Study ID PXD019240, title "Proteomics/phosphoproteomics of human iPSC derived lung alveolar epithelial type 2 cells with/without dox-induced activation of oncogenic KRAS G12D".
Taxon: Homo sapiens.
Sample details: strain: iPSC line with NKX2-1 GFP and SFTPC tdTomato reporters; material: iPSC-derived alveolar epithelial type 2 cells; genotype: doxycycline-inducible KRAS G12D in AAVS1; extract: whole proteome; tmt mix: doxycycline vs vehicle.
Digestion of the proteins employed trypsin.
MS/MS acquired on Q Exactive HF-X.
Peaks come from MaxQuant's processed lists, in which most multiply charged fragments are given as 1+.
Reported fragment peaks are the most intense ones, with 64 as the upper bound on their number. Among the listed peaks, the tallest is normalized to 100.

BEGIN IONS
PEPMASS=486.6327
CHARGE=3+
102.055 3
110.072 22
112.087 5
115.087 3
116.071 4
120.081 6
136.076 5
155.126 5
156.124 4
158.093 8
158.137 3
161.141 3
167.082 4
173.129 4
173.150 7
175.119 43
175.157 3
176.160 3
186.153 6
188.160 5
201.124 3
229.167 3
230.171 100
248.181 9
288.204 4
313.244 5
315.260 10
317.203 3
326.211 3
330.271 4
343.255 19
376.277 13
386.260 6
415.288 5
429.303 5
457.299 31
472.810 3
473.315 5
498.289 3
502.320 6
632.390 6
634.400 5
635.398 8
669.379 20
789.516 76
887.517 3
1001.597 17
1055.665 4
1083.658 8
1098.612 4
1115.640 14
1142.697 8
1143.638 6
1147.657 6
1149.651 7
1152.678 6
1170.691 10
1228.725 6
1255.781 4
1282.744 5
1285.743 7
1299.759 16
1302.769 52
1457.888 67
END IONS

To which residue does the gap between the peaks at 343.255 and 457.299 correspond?
They sit 114.044 apart, and that matches asparagine (N) (residue mass 114.043).

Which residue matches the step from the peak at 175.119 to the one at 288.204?
The residue mass of leucine or isoleucine (L/I) is 113.084, which matches the gap of 113.085.

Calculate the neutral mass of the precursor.
Taking the proton mass 1.00728 off the m/z and then multiplying by 3 gives 1456.876 Da.

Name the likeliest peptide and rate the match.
{"[TMT6plex]-LNPDGK[TMT6plex]SIR": "99%"}

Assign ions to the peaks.
112.087 imm. R-NH3
158.093 y1-NH3
175.119 y1
230.171 whole tag
288.204 y2
315.260 a1
343.255 b1
386.260 y5-H2O 2+
429.303 a2
457.299 b2
502.320 internal-GK[TMT6plex]S
669.379 b4
789.516 y5
887.517 y6-NH3
1001.597 y7
1055.665 a6
1083.658 b6
1098.612 y8-NH3
1115.640 y8
1142.697 a7
1152.678 b7-H2O
1170.691 b7
1457.888 parent

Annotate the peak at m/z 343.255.
You are looking at b1 at m/z 343.255, which corresponds to the first residue (L), charge 1+.